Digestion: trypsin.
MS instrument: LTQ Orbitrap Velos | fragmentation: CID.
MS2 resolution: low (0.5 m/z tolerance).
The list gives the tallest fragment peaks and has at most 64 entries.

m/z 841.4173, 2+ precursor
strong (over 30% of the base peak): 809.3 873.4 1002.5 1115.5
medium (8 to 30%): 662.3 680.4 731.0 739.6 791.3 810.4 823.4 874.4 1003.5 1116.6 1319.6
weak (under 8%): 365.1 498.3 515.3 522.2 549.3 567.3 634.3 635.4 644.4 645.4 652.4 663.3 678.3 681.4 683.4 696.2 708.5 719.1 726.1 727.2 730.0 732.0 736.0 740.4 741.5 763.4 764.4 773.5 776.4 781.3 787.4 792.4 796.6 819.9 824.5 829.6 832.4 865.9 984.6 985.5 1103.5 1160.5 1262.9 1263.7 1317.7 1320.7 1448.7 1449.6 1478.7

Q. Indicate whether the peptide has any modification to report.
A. None.

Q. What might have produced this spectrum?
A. GFSAGFIEPGPSGLMSK
Assignment confidence: confident, 99%

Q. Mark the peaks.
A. 365.1 is y3; 776.4 is y8; 873.4 is y9; 1002.5 is y10; 1115.5 is y11; 1319.6 is y13; 739.6 is y15^2+; 567.3 is b6; 680.4 is b7; 809.3 is b8; 1317.7 is b14; 1448.7 is b15; 984.6 is y10-H2O; 549.3 is b6-H2O; 662.3 is b7-H2O; 791.3 is b8-H2O; 652.4 is a7; 781.3 is a8; 832.4 is precursor-H2O^2+; 681.4 is b7 M+1; 792.4 is b8-H2O M+1; 810.4 is b8 M+1; 874.4 is y9 M+1; 1003.5 is y10 M+1; 1116.6 is y11 M+1; 1320.7 is y13 M+1; 1449.6 is b15 M+1

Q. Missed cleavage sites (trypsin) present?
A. No missed cleavages.

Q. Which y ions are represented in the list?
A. y3, y8, y9, y10, y11, y13 and y15.

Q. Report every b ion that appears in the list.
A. b6, b7, b8, b14 and b15.